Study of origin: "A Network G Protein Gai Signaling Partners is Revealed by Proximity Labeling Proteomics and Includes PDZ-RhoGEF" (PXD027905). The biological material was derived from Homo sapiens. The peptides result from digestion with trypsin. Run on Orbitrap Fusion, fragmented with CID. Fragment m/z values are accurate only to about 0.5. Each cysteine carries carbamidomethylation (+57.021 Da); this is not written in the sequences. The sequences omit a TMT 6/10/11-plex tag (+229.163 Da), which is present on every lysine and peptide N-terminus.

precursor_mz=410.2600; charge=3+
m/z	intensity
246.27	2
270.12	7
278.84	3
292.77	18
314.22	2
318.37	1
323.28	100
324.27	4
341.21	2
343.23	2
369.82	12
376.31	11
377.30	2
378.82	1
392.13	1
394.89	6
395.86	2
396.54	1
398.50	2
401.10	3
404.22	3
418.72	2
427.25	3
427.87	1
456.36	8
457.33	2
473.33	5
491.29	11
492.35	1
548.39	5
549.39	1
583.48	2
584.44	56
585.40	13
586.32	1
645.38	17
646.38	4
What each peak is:
* 323.28 = y4^2
* 584.44 = b3
* 292.77 = b3^2
* 645.38 = y4
* 585.40 = b3 iso1
* 369.82 = b5^2
* 376.31 = y1
* 491.29 = y2
* 456.36 = b2
* 548.39 = y3
* 473.33 = y2-H2O
* 646.38 = y4 iso1
* 427.25 = b6^2
* 341.21 = b4^2
* 377.30 = y1 iso1
* 457.33 = b2 iso1
* 549.39 = y3 iso1
* 492.35 = y2 iso1
Proposed peptides:
#1 LLQPGDK | almost certain, 99%
Formula: C50[13C]8H99N11[15N]2O15